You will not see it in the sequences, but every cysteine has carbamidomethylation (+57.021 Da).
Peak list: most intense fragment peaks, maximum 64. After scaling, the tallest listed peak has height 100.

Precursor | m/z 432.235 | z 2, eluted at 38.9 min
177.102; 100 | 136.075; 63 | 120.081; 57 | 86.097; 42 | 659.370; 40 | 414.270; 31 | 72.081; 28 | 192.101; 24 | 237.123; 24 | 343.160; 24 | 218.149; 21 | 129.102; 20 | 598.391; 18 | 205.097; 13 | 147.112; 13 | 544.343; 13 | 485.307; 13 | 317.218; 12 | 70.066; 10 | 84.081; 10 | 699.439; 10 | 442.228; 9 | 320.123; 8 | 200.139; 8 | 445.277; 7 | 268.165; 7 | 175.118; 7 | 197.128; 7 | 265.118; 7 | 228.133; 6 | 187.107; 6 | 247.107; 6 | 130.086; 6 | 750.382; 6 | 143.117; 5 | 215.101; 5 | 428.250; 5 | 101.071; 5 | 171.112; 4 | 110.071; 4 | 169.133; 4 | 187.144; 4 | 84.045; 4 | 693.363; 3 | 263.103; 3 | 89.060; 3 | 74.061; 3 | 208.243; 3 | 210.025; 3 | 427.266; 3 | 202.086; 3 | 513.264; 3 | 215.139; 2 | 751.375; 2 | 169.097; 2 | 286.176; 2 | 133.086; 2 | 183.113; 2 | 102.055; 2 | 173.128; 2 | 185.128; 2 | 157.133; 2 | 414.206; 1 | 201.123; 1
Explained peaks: 147.11 y1 | 218.15 y2 | 317.22 y3 | 445.28 y4 | 544.34 y5 | 659.37 y6 | 205.10 b2 | 320.12 b3 | 129.10 y1-H2O | 130.09 y1-NH3 | 200.14 y2-H2O | 201.12 y2-NH3 | 427.27 y4-H2O | 428.25 y4-NH3 | 177.10 a2 | 143.12 int. VA-CO | 171.11 int. VA | 187.11 int. DV-CO | 215.10 int. DV | 228.13 int. VQ | 263.10 int. FD | 343.16 int. DVQ | 442.23 int. DVQV | 72.08 imm(V) | 84.05 imm(Q-NH3) | 84.08 imm(K-NH3) | 101.07 imm(Q) | 120.08 imm(F)
Sequence: GFDVQVAK
Chance of being right: 99%
Close rivals: -
Modified residues: none | Intensity explained: 57% | Cleavages seen: 6 of 7 | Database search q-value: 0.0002 | Protein: Dihydrolipoyl dehydrogenase (RAM_35575, A0A9R0P3G0) | Location: 354-361 | Measured neutral mass: 862.455 Da
Looks chimeric with: YTLAPVAK (2+, m/z 431.75): 265.12 b2 | 414.27 y4 | 485.31 y5 | 598.39 y6 | 699.44 y7

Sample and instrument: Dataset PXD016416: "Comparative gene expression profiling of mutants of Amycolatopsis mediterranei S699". Sample from Amycolatopsis mediterranei S699. The sample: material: cells. Enzyme: trypsin. The instrument was Q Exactive.